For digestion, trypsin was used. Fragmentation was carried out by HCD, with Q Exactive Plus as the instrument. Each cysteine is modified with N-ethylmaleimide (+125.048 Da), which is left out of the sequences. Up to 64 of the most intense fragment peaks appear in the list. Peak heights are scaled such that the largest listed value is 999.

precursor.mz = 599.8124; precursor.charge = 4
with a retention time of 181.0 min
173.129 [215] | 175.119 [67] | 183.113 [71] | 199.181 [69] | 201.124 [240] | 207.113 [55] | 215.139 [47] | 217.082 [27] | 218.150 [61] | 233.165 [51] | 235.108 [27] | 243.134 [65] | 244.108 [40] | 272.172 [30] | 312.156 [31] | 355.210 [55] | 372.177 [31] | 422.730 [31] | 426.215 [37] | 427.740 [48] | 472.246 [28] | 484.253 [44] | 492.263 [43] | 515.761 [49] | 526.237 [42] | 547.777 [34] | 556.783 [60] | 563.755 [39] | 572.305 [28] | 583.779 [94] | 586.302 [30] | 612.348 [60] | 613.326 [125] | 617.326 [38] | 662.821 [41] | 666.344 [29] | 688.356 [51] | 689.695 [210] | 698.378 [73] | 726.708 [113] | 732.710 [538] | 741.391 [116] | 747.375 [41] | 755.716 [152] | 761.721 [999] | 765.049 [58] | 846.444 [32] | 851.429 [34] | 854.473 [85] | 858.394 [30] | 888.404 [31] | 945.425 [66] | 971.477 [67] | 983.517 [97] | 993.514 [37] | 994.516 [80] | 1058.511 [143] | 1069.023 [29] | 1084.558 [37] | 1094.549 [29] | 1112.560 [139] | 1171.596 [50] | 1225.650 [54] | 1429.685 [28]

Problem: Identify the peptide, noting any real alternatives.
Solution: LSESERGLEGIIEEIEKEHAK (99%)

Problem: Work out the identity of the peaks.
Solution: y(2) at 218.150 | y(3) at 355.210 | y(4) at 484.253 | y(5) at 612.348 | y(6) at 741.391 | y(7) at 854.473 | y(7)++ at 427.740 | y(8) at 983.517 | y(8)++ at 492.263 | y(9) at 1112.560 | y(9)++ at 556.783 | y(10) at 1225.650 | y(10)++ at 613.326 | y(12)++ at 698.378 | y(18)+++ at 689.695 | y(19)+++ at 732.710 | y(20)+++ at 761.721 | b(2) at 201.124 | b(10) at 1058.511 | b(11) at 1171.596 | b(11)++ at 586.302 | y(9)-H2O at 1094.549 | y(9)-H2O++ at 547.777 | b(2)-H2O at 183.113 | b(3)-H2O at 312.156 | a(2) at 173.129 | internal LE-CO at 215.139 | internal SE at 217.082 | internal LE at 243.134 | internal IEE at 372.177

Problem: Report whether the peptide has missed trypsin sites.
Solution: 2: after R6 and K17.